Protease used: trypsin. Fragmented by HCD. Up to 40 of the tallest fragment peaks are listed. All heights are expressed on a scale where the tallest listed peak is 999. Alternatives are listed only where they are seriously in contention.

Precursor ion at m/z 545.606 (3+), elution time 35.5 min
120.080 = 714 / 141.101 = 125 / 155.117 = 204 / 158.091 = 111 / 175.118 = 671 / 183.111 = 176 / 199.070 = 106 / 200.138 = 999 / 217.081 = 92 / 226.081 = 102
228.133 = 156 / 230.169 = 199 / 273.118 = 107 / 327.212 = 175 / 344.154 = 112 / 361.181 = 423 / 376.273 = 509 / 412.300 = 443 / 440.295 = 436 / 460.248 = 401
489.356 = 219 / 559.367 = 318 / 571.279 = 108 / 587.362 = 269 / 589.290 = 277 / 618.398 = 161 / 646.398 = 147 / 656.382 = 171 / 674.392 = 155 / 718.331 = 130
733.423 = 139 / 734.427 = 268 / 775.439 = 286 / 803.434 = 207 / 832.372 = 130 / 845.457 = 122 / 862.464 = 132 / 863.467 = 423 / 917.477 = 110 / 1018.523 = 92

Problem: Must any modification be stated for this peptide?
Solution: Negative.

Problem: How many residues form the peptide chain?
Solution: A total of 14 residues.

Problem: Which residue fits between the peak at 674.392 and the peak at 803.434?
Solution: It works out to 129.042, which fits glutamate (E) (residue mass 129.043).

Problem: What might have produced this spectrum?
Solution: RIGIFSENEEVADR (prob. 0.99)

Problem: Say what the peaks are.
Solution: {"120.080": "F immonium", "158.091": "y1-NH3", "175.118": "y1", "199.070": "internal-SE-H2O", "217.081": "internal-SE", "273.118": "y2-NH3", "327.212": "b3", "344.154": "y3-NH3", "361.181": "y3", "412.300": "a4", "440.295": "b4", "460.248": "y4", "559.367": "a5", "571.279": "y5-H2O", "587.362": "b5", "589.290": "y5", "646.398": "a6", "656.382": "b6-H2O", "674.392": "b6", "718.331": "y6", "775.439": "a7", "803.434": "b7", "832.372": "y7", "917.477": "b8"}

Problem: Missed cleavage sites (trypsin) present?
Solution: 1, on the C-terminal side of R1.